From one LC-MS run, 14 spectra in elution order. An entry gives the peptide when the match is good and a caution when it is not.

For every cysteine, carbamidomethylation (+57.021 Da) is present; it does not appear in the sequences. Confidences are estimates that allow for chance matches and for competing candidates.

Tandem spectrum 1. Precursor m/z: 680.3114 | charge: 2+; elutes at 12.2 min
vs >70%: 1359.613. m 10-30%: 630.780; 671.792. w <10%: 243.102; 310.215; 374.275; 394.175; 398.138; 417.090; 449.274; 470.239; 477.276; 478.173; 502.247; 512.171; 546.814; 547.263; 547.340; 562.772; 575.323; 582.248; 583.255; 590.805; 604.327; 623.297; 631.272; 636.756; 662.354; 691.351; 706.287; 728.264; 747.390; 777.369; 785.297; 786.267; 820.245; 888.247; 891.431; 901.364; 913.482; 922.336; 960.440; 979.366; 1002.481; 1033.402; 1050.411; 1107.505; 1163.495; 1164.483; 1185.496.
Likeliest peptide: VPIAGHGDCYDR
How sure: 0.99
Monoisotopic mass: 1358.6037 Da
Mass error: +3.3 ppm
Bonds covered: 9 of 11
Ion assignments:
1359.613: p
671.792: p-NH3^2+
630.780: y(11)^2+
1050.411: y(9)
922.336: y(7)
728.264: y(5)
785.297: y(6)
979.366: y(8)
747.390: b(8)
575.323: b(6)
310.215: b(3)
547.340: a(6)
1185.496: b(11)
1163.495: y(10)
582.248: y(10)^2+

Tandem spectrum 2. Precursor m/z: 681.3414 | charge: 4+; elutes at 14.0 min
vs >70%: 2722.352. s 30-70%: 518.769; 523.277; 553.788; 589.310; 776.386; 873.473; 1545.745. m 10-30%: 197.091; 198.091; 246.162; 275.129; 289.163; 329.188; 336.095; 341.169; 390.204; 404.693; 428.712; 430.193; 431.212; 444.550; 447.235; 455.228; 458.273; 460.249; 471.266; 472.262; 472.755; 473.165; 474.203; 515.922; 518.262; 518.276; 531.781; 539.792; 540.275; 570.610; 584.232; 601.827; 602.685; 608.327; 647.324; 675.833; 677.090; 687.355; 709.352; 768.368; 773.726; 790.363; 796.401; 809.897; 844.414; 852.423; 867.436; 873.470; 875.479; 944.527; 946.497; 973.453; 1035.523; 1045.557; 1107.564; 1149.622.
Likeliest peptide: APGGGQRPTAAAAAN(+0.98)GGN(+0.98)GVTAPAPHPAQR
How sure: 0.80
Ion assignments:
2722.352: p
1545.745: y(16)
553.788: b(13)^2+
589.310: b(14)^2+
523.277: y(10)^2+
518.276: b(12)^2+
873.470: y(8)
471.266: y(4)
472.755: y(9)^2+
1035.523: b(12)
447.235: b(10)^2+
844.414: y(18)^2+
515.922: y(16)^3+
677.090: p-NH3^4+
687.355: y(14)^2+
608.327: y(5)
1045.557: y(10)
946.497: b(11)-H2O

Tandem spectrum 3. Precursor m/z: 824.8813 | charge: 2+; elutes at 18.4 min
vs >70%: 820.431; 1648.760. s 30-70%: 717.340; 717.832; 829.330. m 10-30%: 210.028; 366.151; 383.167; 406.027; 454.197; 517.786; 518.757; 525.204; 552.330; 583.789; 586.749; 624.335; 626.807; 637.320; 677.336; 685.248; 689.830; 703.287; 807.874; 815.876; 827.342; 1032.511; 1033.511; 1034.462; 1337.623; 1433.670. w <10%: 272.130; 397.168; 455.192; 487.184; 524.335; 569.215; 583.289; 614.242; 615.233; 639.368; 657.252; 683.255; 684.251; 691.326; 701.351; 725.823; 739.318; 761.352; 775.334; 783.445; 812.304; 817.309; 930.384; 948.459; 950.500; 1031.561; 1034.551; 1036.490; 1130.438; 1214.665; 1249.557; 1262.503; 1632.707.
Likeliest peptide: QSPSADDQPGRLQSY
How sure: 0.35
Ion assignments:
1648.760: p
820.431: y(7)
717.340: y(13)^2+
829.330: b(8)
815.876: p-H2O^2+
1433.670: y(13)
454.197: b(5)-NH3
626.807: b(12)^2+
684.251: b(7)-NH3
397.168: y(3)
683.255: b(7)-H2O
569.215: b(6)-NH3
725.823: b(14)-NH3^2+
614.242: int PSADDQ
1249.557: y(11)
812.304: b(8)-NH3

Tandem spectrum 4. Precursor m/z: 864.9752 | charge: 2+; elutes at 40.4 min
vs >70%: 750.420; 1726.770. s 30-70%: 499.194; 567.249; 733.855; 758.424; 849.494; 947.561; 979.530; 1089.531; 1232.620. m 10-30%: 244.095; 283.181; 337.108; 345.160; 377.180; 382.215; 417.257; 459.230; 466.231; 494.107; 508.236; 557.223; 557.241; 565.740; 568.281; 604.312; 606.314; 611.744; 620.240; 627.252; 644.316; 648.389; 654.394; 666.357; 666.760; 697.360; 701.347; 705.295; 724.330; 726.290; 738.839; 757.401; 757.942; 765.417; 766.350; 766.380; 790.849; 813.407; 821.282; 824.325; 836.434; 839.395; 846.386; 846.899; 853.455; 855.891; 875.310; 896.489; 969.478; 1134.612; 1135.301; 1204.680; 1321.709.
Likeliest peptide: DVPVNAGQVVPAPPAAAR
How sure: 0.50
Ion assignments:
750.420: y(8)
849.494: y(9)
979.530: b(10)
1204.680: y(13)
508.236: b(5)-NH3

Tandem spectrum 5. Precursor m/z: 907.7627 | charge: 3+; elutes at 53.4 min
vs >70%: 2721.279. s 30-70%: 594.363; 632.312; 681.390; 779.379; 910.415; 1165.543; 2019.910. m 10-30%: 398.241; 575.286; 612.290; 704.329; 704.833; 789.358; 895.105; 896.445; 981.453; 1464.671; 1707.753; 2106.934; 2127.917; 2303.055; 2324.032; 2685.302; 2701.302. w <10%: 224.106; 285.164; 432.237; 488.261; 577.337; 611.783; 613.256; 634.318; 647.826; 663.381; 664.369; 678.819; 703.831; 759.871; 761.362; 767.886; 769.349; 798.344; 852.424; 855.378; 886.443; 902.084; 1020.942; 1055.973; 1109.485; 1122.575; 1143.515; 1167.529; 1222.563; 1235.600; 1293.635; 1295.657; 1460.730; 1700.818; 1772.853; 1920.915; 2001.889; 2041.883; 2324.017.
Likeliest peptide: LLGNPVSPSGAEGGGPSGPSAMFGSGAGAGR plus a sodium ion in place of a proton (+21.982 Da), site not determined
How sure: 0.40
Ion assignments:
2721.279: p
779.379: y(9)
1165.543: y(13)
681.390: b(7)
632.312: y(8)
594.363: b(6)
910.415: y(10)
2324.032: y(27)
704.833: y(16)^2+ 2nd isotope
575.286: y(7)
789.358: y(19)^2+
981.453: y(11)
704.329: y(16)^2+ isotope
2127.917: y(25)
398.241: b(4)
611.783: y(14)^2+
488.261: y(6)
703.831: y(16)^2+
577.337: b(6)-NH3
663.381: b(7)-H2O
664.369: b(7)-NH3
1222.563: y(14)
761.362: y(9)-H2O
902.084: p-NH3^3+
1020.942: y(24)^2+

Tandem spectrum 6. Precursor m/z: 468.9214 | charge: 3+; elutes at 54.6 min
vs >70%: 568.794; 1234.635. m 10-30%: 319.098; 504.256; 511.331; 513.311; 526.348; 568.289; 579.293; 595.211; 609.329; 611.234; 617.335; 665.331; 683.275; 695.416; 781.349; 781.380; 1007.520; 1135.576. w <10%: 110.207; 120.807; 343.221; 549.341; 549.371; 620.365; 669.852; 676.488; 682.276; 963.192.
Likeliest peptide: AVVGALLVADPEAR plus an aluminium ion in place of three protons (+23.958 Da), site not determined
How sure: 0.90
Ion assignments:
1234.635: y(12)
611.234: y(5)
568.289: y(11)^2+
504.256: y(9)^2+
1135.576: y(11)
511.331: b(6)
1007.520: y(9)
781.349: y(7)
682.276: y(6)

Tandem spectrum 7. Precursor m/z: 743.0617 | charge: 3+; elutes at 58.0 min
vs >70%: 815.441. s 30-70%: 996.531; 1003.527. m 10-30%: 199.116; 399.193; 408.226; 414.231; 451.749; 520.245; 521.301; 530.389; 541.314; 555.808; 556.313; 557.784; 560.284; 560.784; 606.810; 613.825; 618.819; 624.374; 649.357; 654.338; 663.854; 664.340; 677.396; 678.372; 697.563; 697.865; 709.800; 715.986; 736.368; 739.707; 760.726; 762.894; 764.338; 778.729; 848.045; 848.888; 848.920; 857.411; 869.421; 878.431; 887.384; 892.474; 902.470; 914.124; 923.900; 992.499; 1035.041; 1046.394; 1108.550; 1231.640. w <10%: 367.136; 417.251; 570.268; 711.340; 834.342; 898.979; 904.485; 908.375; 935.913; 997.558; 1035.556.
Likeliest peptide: ASDN(+0.98)GKIPIVIDTSPCLAQVK
How sure: 0.55
Ion assignments:
815.441: y(7)
1003.527: y(9)
996.531: b(10)
902.470: y(8)
697.865: b(14)-H2O^2+
451.749: y(8)^2+
408.226: y(7)^2+
1231.640: y(11)
654.338: b(13)-H2O^2+
1035.041: y(19)^2+
414.231: int N(+0.98)GKI
570.268: int PCLAQ

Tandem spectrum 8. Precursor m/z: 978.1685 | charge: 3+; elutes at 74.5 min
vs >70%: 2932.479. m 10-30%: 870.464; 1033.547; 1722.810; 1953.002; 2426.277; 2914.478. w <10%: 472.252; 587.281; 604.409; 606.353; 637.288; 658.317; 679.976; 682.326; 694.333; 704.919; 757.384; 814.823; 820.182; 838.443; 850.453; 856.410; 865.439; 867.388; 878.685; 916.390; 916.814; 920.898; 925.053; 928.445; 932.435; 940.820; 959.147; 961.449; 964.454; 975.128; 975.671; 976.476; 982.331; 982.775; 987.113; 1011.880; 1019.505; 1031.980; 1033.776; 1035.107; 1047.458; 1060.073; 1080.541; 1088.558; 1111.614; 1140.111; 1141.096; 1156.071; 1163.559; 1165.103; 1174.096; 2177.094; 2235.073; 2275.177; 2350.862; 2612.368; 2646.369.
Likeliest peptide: NATGYFNVLN(+0.98)DEGRAVVGALLVADPEAR
How sure: 0.40
Ion assignments:
2932.479: p
1033.547: y(20)^2+
1953.002: y(19)
2426.277: y(23)
870.464: y(8)
1722.810: b(16)
1140.111: y(22)^2+
757.384: y(7)
658.317: y(6)
2646.369: y(25)
587.281: y(5)
2275.177: b(22)
1088.558: b(21)^2+
472.252: y(4)
1111.614: y(11)
1165.103: b(23)-NH3^2+

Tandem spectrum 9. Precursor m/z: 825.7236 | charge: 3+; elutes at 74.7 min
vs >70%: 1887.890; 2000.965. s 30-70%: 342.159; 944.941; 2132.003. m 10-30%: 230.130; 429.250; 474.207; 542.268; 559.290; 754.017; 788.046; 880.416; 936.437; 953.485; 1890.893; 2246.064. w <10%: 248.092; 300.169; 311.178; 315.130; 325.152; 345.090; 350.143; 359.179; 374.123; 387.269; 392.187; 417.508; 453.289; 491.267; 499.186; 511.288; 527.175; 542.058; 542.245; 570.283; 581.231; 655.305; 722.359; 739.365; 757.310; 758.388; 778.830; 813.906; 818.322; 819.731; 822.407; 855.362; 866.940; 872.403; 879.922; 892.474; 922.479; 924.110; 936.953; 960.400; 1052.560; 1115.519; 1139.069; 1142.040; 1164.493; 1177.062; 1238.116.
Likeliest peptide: DLNMIEDEAYDLVLMRNEYK picked at isotope +1
How sure: 0.99
Monoisotopic mass: 2473.1505 Da
Bonds covered: 10 of 19
Ion assignments:
2000.965: y(16)
1887.890: y(15)
2132.003: y(17)
2246.064: y(18)
474.207: b(4)
953.485: y(7)
880.416: y(14)^2+ isotope
879.922: y(14)^2+
1052.560: y(8)
822.407: y(13)^2+
325.152: b(3)-H2O
813.906: y(13)-NH3^2+
722.359: y(11)^2+
819.731: p-NH3^3+
960.400: b(8)

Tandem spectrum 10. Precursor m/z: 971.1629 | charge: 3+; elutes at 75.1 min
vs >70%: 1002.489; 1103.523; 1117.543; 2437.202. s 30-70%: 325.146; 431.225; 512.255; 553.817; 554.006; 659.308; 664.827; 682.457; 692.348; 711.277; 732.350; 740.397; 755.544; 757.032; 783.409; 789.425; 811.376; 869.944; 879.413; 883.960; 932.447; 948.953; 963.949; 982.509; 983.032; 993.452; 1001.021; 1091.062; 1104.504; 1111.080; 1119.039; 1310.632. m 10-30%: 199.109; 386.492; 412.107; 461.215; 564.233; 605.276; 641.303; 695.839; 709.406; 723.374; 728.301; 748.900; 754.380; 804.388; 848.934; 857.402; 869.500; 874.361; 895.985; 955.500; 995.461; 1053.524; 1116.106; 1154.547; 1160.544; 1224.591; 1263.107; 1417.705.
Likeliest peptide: ELKPAVASADAVEAAAAELTAQAEEAANAK picked at isotope +1
How sure: 0.40
Ion assignments:
2437.202: b(25)
1103.523: y(11)
1002.489: y(10)
664.827: y(13)-NH3^2+
732.350: y(7)
783.409: b(17)^2+
982.509: b(10)

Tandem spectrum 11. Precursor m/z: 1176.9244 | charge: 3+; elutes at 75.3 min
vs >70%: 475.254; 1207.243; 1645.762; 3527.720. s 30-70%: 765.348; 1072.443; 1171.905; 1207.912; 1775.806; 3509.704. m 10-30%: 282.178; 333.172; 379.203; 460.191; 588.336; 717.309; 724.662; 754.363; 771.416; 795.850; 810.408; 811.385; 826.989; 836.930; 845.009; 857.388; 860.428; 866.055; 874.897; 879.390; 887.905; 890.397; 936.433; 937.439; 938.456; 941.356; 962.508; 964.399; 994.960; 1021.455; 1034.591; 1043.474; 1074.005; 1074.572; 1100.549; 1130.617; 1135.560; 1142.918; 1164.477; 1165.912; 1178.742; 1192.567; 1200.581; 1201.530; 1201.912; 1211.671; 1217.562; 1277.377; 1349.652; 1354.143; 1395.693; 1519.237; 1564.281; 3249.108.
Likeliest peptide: ALYTLFDKSDCTMVEVN(+0.98)PLAEGLDGSLIAADAK
How sure: 0.40
Also possible: ALYTLFDKSDCTMVEVNPLAEGLDGSLIAADAK picked at isotope +1, probability 0.15
Ion assignments under the best match:
475.254: y(5)
1645.762: b(14)
765.348: b(13)-NH3^2+
1135.560: b(20)^2+
887.905: b(15)^2+
1043.474: b(18)^2+
937.439: b(16)^2+
1130.617: y(12)
333.172: y(3)
771.416: y(8)-NH3
994.960: b(17)^2+
588.336: y(6)
1519.237: b(28)-NH3^2+
879.390: b(15)-NH3^2+

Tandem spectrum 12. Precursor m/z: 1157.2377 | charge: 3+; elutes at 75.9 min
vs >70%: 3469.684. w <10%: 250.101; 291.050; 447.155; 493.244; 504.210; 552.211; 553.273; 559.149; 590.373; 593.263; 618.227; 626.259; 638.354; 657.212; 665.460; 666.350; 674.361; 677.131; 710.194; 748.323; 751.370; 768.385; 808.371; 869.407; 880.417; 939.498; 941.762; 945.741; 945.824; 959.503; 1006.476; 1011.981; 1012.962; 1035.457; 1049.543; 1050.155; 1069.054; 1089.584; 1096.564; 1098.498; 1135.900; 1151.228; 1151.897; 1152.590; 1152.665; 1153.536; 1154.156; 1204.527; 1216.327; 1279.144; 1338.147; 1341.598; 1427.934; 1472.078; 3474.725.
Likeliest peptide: QVLDN(-17.03)LTM(+15.99)EKSDLEMQYETLQEELMALKK
How sure: 0.15
Also possible: Q(-17.03)VLDNLTMEKSDLEM(+15.99)QYETLQEELMALKK, probability 0.10; Q(-17.03)VLDNLTM(+15.99)EKSDLEMQYETLQEELMALKK, probability 0.10
Ion assignments under the best match:
3469.684: p
666.350: b(6)
808.371: b(14)^2+
1153.536: b(10)-H2O
1151.228: p-H2O^3+
1135.900: p-CH4SO^3+
590.373: y(5)
638.354: a(6)
1089.584: y(9)

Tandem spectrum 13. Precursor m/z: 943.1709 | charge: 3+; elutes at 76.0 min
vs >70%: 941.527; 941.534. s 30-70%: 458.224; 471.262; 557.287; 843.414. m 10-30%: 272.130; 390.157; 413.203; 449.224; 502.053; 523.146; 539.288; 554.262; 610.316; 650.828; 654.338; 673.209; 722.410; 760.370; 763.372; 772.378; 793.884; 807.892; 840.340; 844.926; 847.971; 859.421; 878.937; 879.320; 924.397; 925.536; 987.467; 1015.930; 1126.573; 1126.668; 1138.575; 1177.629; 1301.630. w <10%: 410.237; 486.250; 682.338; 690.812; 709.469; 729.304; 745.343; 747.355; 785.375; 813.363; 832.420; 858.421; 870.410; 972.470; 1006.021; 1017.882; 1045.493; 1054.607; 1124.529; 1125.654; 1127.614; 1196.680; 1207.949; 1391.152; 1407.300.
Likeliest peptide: VTGAEVPMP(+15.99)YAANLEAAALPQIDDIIK picked at isotope +1
How sure: 0.65
Also possible: VTGAEVPM(+15.99)PYAANLEAAALPQIDDIIK picked at isotope +1, probability 0.15
Ion assignments under the best match:
941.527: y(8)
458.224: b(5)
471.262: y(8)^2+
557.287: b(6)
654.338: b(7)
847.971: y(16)^2+
1126.573: y(21)-H2O^2+
539.288: b(6)-H2O
785.375: b(8)
1054.607: y(9)
1196.680: y(11)
682.338: int PQIDDI
1125.654: y(10)
410.237: int ALPQ

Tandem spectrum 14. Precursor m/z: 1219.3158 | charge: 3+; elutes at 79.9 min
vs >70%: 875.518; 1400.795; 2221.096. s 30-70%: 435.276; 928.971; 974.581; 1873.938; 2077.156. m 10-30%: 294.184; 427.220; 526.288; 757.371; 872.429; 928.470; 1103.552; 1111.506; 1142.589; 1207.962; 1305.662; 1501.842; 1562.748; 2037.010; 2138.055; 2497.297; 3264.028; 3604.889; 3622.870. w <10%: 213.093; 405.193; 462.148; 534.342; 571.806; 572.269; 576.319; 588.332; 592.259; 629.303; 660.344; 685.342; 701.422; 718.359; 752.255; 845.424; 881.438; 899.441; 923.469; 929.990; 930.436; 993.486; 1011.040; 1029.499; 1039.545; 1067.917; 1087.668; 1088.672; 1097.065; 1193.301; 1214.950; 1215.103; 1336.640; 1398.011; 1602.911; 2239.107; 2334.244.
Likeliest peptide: MAVTGPAQSSVLYQEP(+15.99)TIYTTPESLVPLMVFLR picked at isotope +1
How sure: 0.55
Ion assignments:
875.518: y(7)
1400.795: y(12)
974.581: y(8)
435.276: y(3)
1501.842: y(13)
526.288: int PESLV
1562.748: b(15)
1142.589: b(12)
1305.662: b(13)
427.220: int PESL
534.342: y(4)
1088.672: y(9) isotope
1087.668: y(9)
930.436: b(10)
1029.499: b(11)
1602.911: y(14)

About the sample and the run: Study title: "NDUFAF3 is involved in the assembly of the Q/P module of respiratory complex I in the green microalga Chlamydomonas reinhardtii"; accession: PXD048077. The sample under study is from Chlamydomonas reinhardtii. The study asks how mitochondrial complex I, including the ferredoxin bridge and carbonic anhydrase domain, is assembled in Chlamydomonas reinhardtii, focusing on the assembly factor NDUFAF3. Mitochondria from a strain with C-terminally 3xFLAG-tagged NDUFAF3 were used for anti-FLAG immunoprecipitations, compared with wild-type mitochondria. Protein G immunoprecipitations with or without TYKY antibodies were also run, and interacting proteins were identified by mass spectrometry. Experimental condition: material: purified mitochondria; extract: immunoprecipitation eluate. Protein cleavage by trypsin. MS used: Q Exactive.